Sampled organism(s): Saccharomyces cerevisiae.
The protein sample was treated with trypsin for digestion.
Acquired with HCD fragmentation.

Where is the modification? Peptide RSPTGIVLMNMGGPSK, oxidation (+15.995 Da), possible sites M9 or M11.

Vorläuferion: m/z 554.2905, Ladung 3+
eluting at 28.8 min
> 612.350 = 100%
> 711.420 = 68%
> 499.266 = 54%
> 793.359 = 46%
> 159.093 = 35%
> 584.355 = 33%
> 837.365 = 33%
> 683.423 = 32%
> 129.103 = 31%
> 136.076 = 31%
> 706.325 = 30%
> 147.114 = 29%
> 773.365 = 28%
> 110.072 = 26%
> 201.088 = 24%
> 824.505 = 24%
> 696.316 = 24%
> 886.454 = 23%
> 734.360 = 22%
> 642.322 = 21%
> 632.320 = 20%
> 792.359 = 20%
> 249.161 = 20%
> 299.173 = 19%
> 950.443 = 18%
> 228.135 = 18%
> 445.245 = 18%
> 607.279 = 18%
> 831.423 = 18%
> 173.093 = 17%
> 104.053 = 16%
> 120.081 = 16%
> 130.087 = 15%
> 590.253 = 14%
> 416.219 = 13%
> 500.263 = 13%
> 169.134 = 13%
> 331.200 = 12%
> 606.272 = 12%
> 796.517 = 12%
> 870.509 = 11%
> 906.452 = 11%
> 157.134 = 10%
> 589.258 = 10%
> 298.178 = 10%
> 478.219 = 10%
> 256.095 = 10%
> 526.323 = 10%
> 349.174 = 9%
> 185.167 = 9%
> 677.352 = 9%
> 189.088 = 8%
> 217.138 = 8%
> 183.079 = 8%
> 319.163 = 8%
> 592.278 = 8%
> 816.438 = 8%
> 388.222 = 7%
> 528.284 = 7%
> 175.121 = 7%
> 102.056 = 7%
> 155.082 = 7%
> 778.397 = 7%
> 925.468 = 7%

The residue carrying it is M11: RSPTGIVLMNM[Oxidation]GGPSK. Placement on M11 fits y6 at 592.278 and y7 at 706.325; placement on M9 does not.

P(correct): 99%
Annotated peaks:
y1	147.114
y3	331.200
y4	388.222
y5	445.245
y6	592.278
y7	706.325
y8	837.365
y9	950.443
b5	499.266
b6	612.350
b7	711.420
b8	824.505
y1-H2O	129.103
y1-NH3	130.087
y6-CH4SO	528.284
y7-CH4SO	642.322
y8-CH4SO	773.365
y9-CH4SO	886.454
a6	584.355
a7	683.423
imm M	104.053